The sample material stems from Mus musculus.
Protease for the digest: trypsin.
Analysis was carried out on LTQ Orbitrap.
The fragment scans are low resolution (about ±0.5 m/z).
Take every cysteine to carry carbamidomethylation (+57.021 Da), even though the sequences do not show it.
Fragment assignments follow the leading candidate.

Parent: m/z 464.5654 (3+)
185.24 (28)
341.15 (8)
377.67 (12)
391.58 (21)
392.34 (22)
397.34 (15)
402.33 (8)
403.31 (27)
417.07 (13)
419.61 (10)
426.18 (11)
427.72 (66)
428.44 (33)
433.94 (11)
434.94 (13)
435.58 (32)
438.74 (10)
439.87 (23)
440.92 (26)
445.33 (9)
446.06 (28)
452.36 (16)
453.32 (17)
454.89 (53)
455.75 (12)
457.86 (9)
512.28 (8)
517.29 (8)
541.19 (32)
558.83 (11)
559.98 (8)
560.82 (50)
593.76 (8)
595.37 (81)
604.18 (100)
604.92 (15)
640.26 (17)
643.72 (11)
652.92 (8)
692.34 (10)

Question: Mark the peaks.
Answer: 185.24 -> b2 or b4 2+, 341.15 -> y2, 426.18 -> b8 2+, 435.58 -> y11 3+, 438.74 -> y7 2+, 512.28 -> y8 2+, 541.19 -> y4, 560.82 -> y9 2+, 604.18 -> y10 2+, 640.26 -> y5, 652.92 -> y11 2+

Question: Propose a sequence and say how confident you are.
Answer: SPSPFHVVAECR(+6.02)
Estimated probability: 0.99
Alternatives: n/a

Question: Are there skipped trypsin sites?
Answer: Missed sites: 0.

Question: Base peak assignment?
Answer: That's y10 2+ at m/z 604.18, in other words the last 10 residues (SPFHVVAECR), charge 2+.

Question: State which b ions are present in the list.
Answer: b8.